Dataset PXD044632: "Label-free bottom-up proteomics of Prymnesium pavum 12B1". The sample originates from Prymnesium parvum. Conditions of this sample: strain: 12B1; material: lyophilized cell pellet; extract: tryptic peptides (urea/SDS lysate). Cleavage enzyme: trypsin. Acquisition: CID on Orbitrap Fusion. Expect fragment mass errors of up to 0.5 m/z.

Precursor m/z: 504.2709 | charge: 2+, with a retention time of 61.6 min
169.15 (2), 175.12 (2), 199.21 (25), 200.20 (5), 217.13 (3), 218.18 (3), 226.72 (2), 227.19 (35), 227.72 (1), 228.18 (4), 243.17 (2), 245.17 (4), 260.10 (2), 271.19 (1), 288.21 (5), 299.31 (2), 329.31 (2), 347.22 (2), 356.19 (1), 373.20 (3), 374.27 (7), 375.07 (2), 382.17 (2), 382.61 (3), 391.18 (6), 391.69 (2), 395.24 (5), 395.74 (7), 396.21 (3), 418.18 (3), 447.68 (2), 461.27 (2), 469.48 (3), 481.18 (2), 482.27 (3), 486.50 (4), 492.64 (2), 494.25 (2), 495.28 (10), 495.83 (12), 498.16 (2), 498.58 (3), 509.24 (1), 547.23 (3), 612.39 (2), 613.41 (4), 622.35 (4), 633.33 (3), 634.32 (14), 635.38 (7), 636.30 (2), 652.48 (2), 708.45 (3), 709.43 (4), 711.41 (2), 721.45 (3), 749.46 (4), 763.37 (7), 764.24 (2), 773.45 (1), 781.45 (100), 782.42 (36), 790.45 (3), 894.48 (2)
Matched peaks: 199.21 -> a2; 218.18 -> y2; 227.19 -> b2; 347.22 -> y3; 374.27 -> b3; 391.18 -> y7^2; 418.18 -> y4; 461.27 -> b4; 495.28 -> parent-H2O^2; 547.23 -> y5; 634.32 -> y6; 635.38 -> y6 iso1; 763.37 -> y7-H2O; 764.24 -> y7-H2O iso1; 781.45 -> y7; 782.42 -> y7 iso1; 790.45 -> b7; 894.48 -> y8
Possible sequences:
* LLFSEAEAK, very high
Modifications: none; Molecular formula: C46H74N10O15; Monoisotopic mass: 1006.5335 Da; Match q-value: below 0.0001; Protein match: UBA domain-containing protein (AB1Y20_004553, A0AB34IX26); Location: 16-24; Species: Prymnesium parvum; Measured neutral mass: 1006.527 Da